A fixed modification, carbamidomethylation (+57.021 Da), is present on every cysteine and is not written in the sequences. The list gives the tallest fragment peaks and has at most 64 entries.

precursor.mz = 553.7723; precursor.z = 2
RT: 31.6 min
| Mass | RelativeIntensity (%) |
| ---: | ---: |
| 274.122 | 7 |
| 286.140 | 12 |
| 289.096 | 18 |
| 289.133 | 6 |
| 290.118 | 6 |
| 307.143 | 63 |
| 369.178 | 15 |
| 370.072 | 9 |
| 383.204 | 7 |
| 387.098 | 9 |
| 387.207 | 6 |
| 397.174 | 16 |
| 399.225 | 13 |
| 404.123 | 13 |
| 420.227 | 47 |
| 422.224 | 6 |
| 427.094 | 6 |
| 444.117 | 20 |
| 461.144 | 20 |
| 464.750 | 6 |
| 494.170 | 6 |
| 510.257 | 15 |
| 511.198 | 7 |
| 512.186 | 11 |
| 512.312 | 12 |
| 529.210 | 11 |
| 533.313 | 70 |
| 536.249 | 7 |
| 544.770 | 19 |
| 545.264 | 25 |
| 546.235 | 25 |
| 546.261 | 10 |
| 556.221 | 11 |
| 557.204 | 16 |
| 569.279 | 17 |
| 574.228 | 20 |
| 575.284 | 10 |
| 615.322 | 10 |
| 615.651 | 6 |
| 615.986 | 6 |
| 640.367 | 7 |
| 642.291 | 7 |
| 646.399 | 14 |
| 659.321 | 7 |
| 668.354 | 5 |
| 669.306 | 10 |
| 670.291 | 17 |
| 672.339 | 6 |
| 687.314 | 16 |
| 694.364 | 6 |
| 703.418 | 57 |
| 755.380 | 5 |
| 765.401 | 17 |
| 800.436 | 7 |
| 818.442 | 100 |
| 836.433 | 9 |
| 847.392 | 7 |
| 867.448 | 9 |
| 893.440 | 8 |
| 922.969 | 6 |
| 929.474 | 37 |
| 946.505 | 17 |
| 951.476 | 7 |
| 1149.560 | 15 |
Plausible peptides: {"CQDGILLCK": "almost certain, 99%"}
Modified residues: only the fixed ones; Elemental formula: C45H79N13O15S2; Precursor mass error: +3.7 ppm; Matched intensity: 70%; Cleavages seen: 7 of 8; Neutral mass: 1105.530 Da
Assignments: 307.143 (y2 +CK) | 420.227 (y3 +L) | 533.313 (y4 +L) | 646.399 (y5 +I) | 703.418 (y6 +G) | 818.442 (y7 +D) | 946.505 (y8 +Q) | 289.096 (b2 +CQ) | 404.123 (b3 +D) | 461.144 (b4 +G) | 574.228 (b5 +I) | 687.314 (b6 +L) | 289.133 (y2-H2O) | 290.118 (y2-NH3) | 800.436 (y7-H2O) | 929.474 (y8-NH3) | 464.750 (y8-H2O++) | 387.098 (b3-NH3) | 444.117 (b4-NH3) | 556.221 (b5-H2O) | 557.204 (b5-NH3) | 669.306 (b6-H2O) | 670.291 (b6-NH3) | 546.235 (a5) | 659.321 (a6) | 544.770 (precursor-H2O++) | 545.264 (precursor-NH3++) | 274.122 (int. LC) | 286.140 (int. DGI) | 387.207 (int. LLC) | 399.225 (int. DGIL)

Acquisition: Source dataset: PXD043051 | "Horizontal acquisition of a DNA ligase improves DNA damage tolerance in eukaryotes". Sample from Adineta vaga. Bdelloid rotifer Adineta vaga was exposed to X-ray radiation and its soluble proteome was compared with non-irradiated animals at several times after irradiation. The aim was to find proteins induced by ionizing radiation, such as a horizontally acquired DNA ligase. Conditions of this sample: material: whole animal soluble protein extract. Protein cleavage by trypsin. These spectra were measured on timsTOF Pro.